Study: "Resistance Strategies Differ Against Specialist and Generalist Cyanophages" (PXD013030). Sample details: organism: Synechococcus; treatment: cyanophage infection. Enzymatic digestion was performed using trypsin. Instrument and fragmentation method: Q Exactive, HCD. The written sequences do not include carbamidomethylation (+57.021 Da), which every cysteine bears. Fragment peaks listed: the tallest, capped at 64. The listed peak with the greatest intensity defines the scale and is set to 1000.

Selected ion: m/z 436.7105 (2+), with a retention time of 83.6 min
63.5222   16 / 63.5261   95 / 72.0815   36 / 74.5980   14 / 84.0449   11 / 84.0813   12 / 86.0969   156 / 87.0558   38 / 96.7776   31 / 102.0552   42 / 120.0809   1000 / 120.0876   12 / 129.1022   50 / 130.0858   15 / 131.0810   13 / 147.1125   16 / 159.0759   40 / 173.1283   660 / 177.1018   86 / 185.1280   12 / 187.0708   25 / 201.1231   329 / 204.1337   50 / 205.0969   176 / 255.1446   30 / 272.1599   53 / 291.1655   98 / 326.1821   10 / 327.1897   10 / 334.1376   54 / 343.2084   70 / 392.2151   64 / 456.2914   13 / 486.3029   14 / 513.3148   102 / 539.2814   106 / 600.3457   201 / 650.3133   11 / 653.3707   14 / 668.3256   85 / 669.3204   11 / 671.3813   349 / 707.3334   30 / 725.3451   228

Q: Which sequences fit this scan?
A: FGEFTSGK
Probability correct: 99%

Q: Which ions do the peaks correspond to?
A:
| m/z | ion |
|---|---|
| 147.1125 | y1 |
| 204.1337 | y2 |
| 291.1655 | y3 |
| 392.2151 | y4 |
| 539.2814 | y5 |
| 668.3256 | y6 |
| 725.3451 | y7 |
| 205.0969 | b2 |
| 334.1376 | b3 |
| 129.1022 | y1-18 |
| 130.0858 | y1-17 |
| 650.3133 | y6-18 |
| 707.3334 | y7-18 |
| 177.1018 | a2 |
| 159.0759 | internal GE-28 |
| 187.0708 | internal GE |
| 84.0449 | immonium E-18 |
| 84.0813 | immonium K-17 |
| 102.0552 | immonium E |
| 120.0809 | immonium F |

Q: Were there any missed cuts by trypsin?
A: No missed cleavages.

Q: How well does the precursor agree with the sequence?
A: The calculated m/z comes out at 436.7111, for an error of -1.3 ppm.

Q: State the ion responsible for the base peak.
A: That peak, m/z 120.0809, is immonium F: the immonium ion of phenylalanine.